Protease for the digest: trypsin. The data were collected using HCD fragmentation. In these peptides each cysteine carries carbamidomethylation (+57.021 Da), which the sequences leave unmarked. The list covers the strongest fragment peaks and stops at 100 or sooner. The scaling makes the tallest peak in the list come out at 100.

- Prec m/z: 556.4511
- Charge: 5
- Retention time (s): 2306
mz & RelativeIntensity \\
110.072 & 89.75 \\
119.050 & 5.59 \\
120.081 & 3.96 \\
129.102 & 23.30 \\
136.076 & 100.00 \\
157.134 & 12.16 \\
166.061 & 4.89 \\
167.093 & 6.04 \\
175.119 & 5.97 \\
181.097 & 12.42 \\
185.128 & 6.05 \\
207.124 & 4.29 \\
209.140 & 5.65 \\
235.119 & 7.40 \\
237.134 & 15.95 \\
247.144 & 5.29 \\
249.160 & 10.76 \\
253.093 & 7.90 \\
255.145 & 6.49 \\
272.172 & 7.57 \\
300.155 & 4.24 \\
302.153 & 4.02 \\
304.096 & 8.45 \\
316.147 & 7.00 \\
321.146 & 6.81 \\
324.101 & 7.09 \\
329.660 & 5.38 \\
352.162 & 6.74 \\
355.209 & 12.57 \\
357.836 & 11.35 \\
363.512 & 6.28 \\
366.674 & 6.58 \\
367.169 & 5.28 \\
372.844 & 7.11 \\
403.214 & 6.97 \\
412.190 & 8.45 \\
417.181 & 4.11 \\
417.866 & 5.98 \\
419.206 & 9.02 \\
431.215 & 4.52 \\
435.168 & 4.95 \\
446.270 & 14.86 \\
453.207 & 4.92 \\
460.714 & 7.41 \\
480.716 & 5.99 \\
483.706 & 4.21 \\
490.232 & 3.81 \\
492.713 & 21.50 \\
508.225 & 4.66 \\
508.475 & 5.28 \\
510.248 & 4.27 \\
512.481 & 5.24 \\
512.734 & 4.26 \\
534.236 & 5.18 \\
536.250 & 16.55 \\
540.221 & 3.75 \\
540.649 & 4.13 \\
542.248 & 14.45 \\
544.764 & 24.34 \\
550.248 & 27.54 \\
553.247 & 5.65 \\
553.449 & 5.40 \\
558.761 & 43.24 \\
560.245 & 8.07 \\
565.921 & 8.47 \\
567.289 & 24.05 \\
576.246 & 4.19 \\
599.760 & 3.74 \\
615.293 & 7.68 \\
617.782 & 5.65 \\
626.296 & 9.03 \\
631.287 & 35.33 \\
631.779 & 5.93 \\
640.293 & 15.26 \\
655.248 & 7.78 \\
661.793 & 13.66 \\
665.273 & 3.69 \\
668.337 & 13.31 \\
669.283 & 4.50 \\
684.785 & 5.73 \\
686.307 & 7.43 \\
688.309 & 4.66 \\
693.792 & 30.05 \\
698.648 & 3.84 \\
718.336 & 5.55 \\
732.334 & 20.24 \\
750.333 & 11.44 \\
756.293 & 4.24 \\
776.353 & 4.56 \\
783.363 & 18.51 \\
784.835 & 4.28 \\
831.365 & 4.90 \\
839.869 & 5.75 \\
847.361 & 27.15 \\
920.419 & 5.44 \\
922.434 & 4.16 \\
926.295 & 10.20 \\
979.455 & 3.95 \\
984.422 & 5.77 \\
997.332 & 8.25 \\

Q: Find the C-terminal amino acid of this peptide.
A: R = arginine.

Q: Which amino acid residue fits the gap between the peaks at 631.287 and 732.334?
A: Taking the difference yields 101.047, in agreement with threonine (T), residue mass 101.048.

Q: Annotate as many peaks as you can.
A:
175.119  y1
272.172  y2
419.206  y3
534.236  y4
631.287  y5
316.147  y5^2+
732.334  y6
366.674  y6^2+
847.361  y7
984.422  y8
492.713  y8^2+
542.248  y9^2+
599.760  y10^2+
693.792  y12^2+
750.333  y13^2+
776.353  y20^3+
686.307  b5
412.190  b6^2+
922.434  b7
979.455  b8
490.232  b8^2+
558.761  b9^2+
372.844  b9^3+
640.293  b10^2+
565.921  b14^3+
255.145  y2-NH3
355.209  y3-CH4SO
567.289  y5-CH4SO
668.337  y6-CH4SO
783.363  y7-CH4SO
920.419  y8-CH4SO
460.714  y8-CH4SO^2+
483.706  y8-H2O^2+
510.248  y9-CH4SO^2+
661.793  y12-CH4SO^2+
684.785  y12-H2O^2+
718.336  y13-CH4SO^2+
435.168  b3-NH3
669.283  b5-NH3
453.207  b7-NH3^2+
550.248  b9-NH3^2+
631.779  b10-NH3^2+
839.869  b14-NH3^2+
207.124  internal PH-CO
209.140  internal HV-CO
235.119  internal PH
237.134  internal HV
253.093  internal HD
302.153  internal LGM
304.096  internal GMD
324.101  internal YC
352.162  internal DVH
417.181  internal LGMD
431.215  internal HHVG
110.072  immonium H
136.076  immonium Y

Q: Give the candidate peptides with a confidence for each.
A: KYCPHHVGHYLGMDVHDTPDM[Oxidation]PR
Est. probability: 99%

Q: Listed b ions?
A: b5, b6, b7, b8, b9, b10 and b14.